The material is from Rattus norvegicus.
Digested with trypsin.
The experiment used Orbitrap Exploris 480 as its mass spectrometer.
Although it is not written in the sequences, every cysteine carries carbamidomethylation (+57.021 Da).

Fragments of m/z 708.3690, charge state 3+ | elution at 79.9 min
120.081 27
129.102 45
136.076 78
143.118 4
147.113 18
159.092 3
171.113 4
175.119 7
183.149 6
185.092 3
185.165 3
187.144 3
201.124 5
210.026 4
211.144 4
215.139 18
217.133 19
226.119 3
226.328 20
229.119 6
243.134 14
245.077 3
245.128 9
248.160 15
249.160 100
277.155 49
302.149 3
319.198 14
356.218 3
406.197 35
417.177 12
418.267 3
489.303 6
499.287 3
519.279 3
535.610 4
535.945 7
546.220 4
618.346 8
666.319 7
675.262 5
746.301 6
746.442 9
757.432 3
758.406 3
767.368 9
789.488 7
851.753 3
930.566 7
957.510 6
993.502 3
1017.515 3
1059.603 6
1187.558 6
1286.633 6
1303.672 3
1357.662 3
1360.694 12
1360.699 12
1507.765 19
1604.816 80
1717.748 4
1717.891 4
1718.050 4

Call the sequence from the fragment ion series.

With m/z 708.3690 and charge 3+, the precursor has a neutral mass of 2122.085 Da.

y series | from C-terminus | start H2O + H+ (19.018):
y1 147.113: +128.095 = K
y2 248.160: +101.047 = T
y3 319.198: +71.038 = A
y4 418.267: +99.069 = V
y5 489.303: +71.036 = A
y6 618.346: +129.043 = E
y7 746.442: +128.096 = K
y9 930.566: +184.124 = possibly A + L/I
y10 1059.603: +129.037 = E
y12 1303.672: +244.069 = possibly D + E, or M(+15.99) + P
y13 1360.694: +57.022 = G
y14 1507.765: +147.071 = F
y15 1604.816: +97.051 = P
y16 1717.891: +113.075 = L/I
Mass difference, last y ion to MH+: 405.20 = an unassigned stretch

For the b series, read from the N-terminus and start from a proton (1.007):
b2 277.155: +276.148 = possibly L/I + Y
b3 406.197: +129.042 = E
b4 519.279: +113.082 = L/I

Partial sequence: <gap 276.148>ELPFG<gap 244.069>E<gap 184.124>KEAVATK. L is written for L/I.

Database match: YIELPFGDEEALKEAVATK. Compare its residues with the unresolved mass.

YI accounts for the 276.148 gap (calc. 276.147).
DE accounts for the 244.069 gap (calc. 244.070).
AL accounts for the 184.124 gap (calc. 184.121).
Total: 2122.083 Da calculated, 2122.085 Da from the precursor.

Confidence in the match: confident, 99%
Peak annotations: 147.113 = y1 +K; 248.160 = y2 +T; 319.198 = y3 +A; 418.267 = y4 +V; 489.303 = y5 +A; 618.346 = y6 +E; 746.442 = y7 +K; 930.566 = y9 +AL; 1059.603 = y10 +E; 1303.672 = y12 +DE; 1360.694 = y13 +G; 1507.765 = y14 +F; 1604.816 = y15 +P; 1717.891 = y16 +L; 277.155 = b2 +YI; 406.197 = b3 +E; 519.279 = b4 +L; 129.102 = y1-18; 201.124 = y4-17(2+); 249.160 = a2; 143.118 = int AV-28; 171.113 = int AV; 183.149 = int LP-28; 211.144 = int LP; 215.139 = int IE-28; 217.133 = int PF-28; 243.134 = int IE; 245.077 = int DE; 245.128 = int PF; 302.149 = int PFG; 356.218 = int IEL; 417.177 = int PFGD; 546.220 = int PFGDE; 675.262 = int PFGDEE; 120.081 = Imm-F; 136.076 = Imm-Y